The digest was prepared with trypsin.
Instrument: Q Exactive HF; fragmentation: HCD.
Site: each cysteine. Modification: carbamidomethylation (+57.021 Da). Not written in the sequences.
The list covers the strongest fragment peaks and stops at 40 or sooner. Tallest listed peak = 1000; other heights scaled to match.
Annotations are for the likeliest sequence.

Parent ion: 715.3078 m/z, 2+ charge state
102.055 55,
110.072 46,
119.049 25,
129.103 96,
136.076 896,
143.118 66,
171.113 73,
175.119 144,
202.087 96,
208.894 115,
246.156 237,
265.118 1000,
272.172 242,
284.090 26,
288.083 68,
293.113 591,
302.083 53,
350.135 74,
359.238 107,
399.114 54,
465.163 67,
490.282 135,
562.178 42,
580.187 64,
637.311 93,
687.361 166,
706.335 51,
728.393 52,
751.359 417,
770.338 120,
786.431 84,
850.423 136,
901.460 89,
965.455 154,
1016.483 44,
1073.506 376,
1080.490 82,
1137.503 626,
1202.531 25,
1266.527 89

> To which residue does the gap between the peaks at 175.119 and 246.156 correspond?
The two peaks differ by 71.037; this matches alanine (A), residue mass 71.037.

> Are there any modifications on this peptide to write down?
Yes; oxidation on M8.

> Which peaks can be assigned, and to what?
y(1) (175.119); y(2) (246.156); y(3) (359.238); y(4) (490.282); y(5) (637.311); y(6) (751.359); y(7) (850.423); y(8) (965.455); y(9) (1080.490); y(10) (1137.503); b(2) (293.113); b(3) (350.135); b(4) (465.163); b(5) (580.187); y(6)-CH4SO (687.361); y(7)-CH4SO (786.431); y(8)-CH4SO (901.460); y(9)-CH4SO (1016.483); y(10)-CH4SO (1073.506); b(5)-H2O (562.178); a(2) (265.118); internal GDD (288.083); imm(E) (102.055); imm(Y) (136.076)

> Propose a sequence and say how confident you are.
YEGDDVNM(ox)MLAR
Chance of being right: 0.95

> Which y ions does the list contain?
y1, y2, y3, y4, y5, y6, y7, y8, y9 and y10.

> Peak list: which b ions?
b2, b3, b4 and b5.